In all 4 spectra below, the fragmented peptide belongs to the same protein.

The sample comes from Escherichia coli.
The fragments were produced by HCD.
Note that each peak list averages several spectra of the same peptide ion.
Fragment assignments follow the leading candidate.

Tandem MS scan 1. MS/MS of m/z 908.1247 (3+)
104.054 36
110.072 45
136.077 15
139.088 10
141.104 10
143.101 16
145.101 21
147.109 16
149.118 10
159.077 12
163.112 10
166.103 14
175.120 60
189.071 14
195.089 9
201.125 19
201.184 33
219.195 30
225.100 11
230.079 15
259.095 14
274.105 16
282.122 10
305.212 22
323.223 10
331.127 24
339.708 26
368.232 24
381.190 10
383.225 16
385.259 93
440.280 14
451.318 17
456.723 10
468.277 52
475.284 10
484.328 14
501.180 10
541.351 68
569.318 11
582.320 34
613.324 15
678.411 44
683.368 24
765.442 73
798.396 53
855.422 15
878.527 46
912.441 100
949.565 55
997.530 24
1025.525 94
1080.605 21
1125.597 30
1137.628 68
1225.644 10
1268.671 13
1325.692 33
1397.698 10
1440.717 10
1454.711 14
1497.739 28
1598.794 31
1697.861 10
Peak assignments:
m/z 104.05: immonium M
m/z 110.07: immonium H
m/z 136.08: immonium Y
m/z 159.08: internal TG
m/z 175.12: y1
m/z 189.07: internal GM
m/z 195.09: internal HG
m/z 201.13: internal VT
m/z 225.10: internal SH
m/z 230.08: internal N[Deamidated]GG
m/z 274.11: internal TN[Deamidated]G
m/z 282.12: internal SHG
m/z 305.21: whole tag
m/z 331.13: internal NTN[Deamidated]
m/z 339.71: y6 2+
m/z 368.23: y3-NH3
m/z 381.19: internal SHGV
m/z 383.23: y7 2+
m/z 385.26: y3
m/z 440.28: a1
m/z 468.28: b1
m/z 475.28: y9 2+
m/z 484.33: y4
m/z 541.35: y5
m/z 569.32: y11 2+
m/z 582.32: b2
m/z 678.41: y6
m/z 683.37: b3
m/z 765.44: y7
m/z 798.40: b4
m/z 855.42: b5
m/z 878.53: y8
m/z 912.44: b6
m/z 949.57: y9
m/z 997.53: a7
m/z 1025.53: b7
m/z 1080.61: y10
m/z 1137.63: y11
m/z 1225.64: b9
m/z 1268.67: y12
m/z 1325.69: y13
m/z 1397.70: b11
m/z 1440.72: y14
m/z 1454.71: b12
m/z 1497.74: y15
m/z 1598.79: y16
m/z 1697.86: y17
Likeliest peptide: [iTRAQ8plex]-YNTN[Deamidated]GGIVTGDGMGMALSHGVPLR [secure, 99%]

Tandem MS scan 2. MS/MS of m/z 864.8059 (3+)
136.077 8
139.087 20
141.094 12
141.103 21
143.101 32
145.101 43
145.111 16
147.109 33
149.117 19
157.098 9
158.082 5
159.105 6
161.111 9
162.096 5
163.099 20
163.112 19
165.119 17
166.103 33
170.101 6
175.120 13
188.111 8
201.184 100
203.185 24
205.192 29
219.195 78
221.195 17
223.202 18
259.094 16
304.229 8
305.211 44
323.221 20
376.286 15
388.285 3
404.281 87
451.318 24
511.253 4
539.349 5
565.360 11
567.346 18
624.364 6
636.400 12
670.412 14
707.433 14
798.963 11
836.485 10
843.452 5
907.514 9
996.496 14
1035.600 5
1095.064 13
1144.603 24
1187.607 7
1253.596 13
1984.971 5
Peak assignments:
m/z 136.08: immonium Y
m/z 305.21: whole tag
m/z 376.29: a1
m/z 404.28: b1
m/z 451.32: y1
m/z 539.35: a2
m/z 565.36: y2
m/z 567.35: b2
m/z 624.36: b3
m/z 636.40: y3
m/z 670.41: y7 2+
m/z 707.43: y4
m/z 798.96: y10 2+
m/z 836.49: y5
m/z 843.45: b11 2+
m/z 907.51: y6
m/z 996.50: b7
m/z 1095.06: y16 2+
m/z 1253.60: b10
Likeliest peptide: [iTRAQ8plex]-VYGGEADAADK[iTRAQ8plex]AEAANK[iTRAQ8plex] [secure, 99%]

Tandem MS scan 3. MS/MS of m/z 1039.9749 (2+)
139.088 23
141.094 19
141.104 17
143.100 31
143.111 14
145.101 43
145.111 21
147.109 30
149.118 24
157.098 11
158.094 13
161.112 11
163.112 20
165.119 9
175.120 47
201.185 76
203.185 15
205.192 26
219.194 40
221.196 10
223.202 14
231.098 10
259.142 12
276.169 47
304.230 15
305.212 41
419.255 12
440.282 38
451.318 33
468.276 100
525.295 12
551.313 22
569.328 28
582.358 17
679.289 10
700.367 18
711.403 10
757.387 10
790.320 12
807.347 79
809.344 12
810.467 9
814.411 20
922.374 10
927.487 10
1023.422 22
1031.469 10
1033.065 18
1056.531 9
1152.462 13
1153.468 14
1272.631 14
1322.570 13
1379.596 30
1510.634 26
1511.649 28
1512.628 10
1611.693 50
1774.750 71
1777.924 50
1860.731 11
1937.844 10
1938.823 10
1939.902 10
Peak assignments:
m/z 158.09: y1-NH3
m/z 175.12: y1
m/z 231.10: internal ET
m/z 259.14: y2-NH3
m/z 276.17: y2
m/z 305.21: whole tag
m/z 440.28: a1
m/z 468.28: b1
m/z 551.31: b2-H2O
m/z 569.33: b2
m/z 679.29: y5
m/z 700.37: b3
m/z 757.39: b4
m/z 790.32: y6-NH3
m/z 807.35: y6
m/z 814.41: b5
m/z 922.37: y7
m/z 927.49: b6
m/z 1023.42: y8
m/z 1031.47: precursor-NH3 2+
m/z 1056.53: b7
m/z 1152.46: y9
m/z 1153.47: y9 isotope
m/z 1272.63: b9
m/z 1322.57: y11
m/z 1379.60: y12
m/z 1510.63: y13
m/z 1511.65: y13 isotope
m/z 1512.63: y13 2nd isotope
m/z 1611.69: y14
Likeliest peptide: [iTRAQ8plex]-YTMGGIETDQNC[Carbamidomethyl]ETR [secure, 99%]

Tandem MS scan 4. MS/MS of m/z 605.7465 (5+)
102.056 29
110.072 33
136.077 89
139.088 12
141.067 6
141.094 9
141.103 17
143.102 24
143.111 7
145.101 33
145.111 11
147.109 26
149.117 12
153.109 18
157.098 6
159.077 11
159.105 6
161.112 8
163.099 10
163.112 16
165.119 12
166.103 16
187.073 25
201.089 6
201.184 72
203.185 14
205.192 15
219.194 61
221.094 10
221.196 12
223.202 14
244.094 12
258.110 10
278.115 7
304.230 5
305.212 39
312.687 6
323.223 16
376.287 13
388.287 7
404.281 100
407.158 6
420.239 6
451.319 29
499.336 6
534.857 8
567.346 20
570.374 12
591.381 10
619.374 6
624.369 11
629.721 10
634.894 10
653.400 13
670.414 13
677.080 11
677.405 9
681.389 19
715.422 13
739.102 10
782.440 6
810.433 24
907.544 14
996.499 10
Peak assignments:
m/z 102.06: immonium E
m/z 136.08: immonium Y
m/z 244.09: internal GGE
m/z 258.11: internal GEA
m/z 278.12: internal YGG
m/z 305.21: whole tag
m/z 376.29: a1
m/z 404.28: b1
m/z 407.16: internal YGGE
m/z 451.32: y1
m/z 499.34: y3 2+
m/z 534.86: y4 2+
m/z 567.35: b2
m/z 570.37: y5 2+
m/z 591.38: y8 3+
m/z 619.37: internal ADK[iTRAQ8plex]
m/z 624.37: b3
m/z 629.72: y9 3+
m/z 634.89: y6 2+
m/z 653.40: y10 3+
m/z 670.41: y7 2+
m/z 677.08: y11 3+
m/z 677.41: y11 3+ isotope
m/z 681.39: b4
m/z 715.42: y12 3+
m/z 739.10: y13 3+
m/z 782.44: a5
m/z 810.43: b5
m/z 996.50: b7
Likeliest peptide: [iTRAQ8plex]-VYGGEADAADK[iTRAQ8plex]AEAANK[iTRAQ8plex]K[iTRAQ8plex] [secure, 99%]

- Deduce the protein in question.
  Fumarate reductase flavoprotein subunit (frdA, P00363).

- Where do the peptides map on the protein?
  YNTNGGIVTGDGMGMALSHGVPLR (202-225), YTMGGIETDQNCETR (357-371), VYGGEADAADKAEAANK (580-596), VYGGEADAADKAEAANKK (580-597).

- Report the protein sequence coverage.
  57 of the 602 residues, or 9%.